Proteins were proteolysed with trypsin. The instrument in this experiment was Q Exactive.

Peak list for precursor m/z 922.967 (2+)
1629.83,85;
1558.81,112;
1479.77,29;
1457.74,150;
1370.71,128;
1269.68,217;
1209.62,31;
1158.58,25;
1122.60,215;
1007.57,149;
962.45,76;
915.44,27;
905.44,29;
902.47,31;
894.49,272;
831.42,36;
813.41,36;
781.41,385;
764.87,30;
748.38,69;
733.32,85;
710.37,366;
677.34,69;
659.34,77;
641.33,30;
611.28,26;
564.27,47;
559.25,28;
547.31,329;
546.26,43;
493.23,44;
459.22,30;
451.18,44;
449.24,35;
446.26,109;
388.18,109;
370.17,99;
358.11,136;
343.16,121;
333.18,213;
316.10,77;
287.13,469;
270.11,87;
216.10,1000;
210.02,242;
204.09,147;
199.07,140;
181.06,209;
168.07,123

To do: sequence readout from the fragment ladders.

Precursor neutral mass is 1843.919 Da (m/z 922.967, charge state 2+).

The y series is read from the C-terminus and starts from water plus a proton (19.018):
y 333.18: +314.16 = possibly K + W (order not shown)
y 446.26: +113.08 = L/I
y 547.31: +101.05 = T
y 710.37: +163.06 = Y
y 781.41: +71.04 = A
y 894.49: +113.08 = L/I
y 1007.57: +113.08 = L/I
y 1122.60: +115.03 = D
y 1269.68: +147.08 = F
y 1370.71: +101.03 = T
y 1457.74: +87.03 = S
y 1629.83: +172.09 = possibly A + T (order not shown)
Subtracting the last y ion from MH+: 215.10 = possibly N + T, or Q + S (order not shown)

b ladder, read from the N-terminal end, beginning with a proton (1.007):
b2 216.10: +215.09 = possibly N + T, or Q + S (order not shown)
b3 287.13: +71.03 = A
b4 388.18: +101.05 = T

That gives [215.09 Da]ATSTFDLLAYTL[314.16 Da]; these steps do not settle the rest. Any L could be I.

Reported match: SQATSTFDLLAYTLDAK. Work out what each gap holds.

The gap of 215.09 is SQ, calculated 215.091.
The gap of 314.16 is DAK, calculated 314.159.
The peptide's calculated mass is 1843.920 Da.

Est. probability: 99%
Fragment annotation: b2-NH3 at 199.07, b2 at 216.10, b3-NH3 at 270.11, b3 at 287.13, y3 at 333.18, b4-H2O at 370.17, b4 at 388.18, y4 at 446.26, internal LAYT at 449.24, internal STFD at 451.18, internal YTLD at 493.23, y5 at 547.31, y6 at 710.37, y7 at 781.41, y8 at 894.49, y9 at 1007.57, y10 at 1122.60, y11 at 1269.68, y12 at 1370.71, y13 at 1457.74, y14 at 1558.81, y15 at 1629.83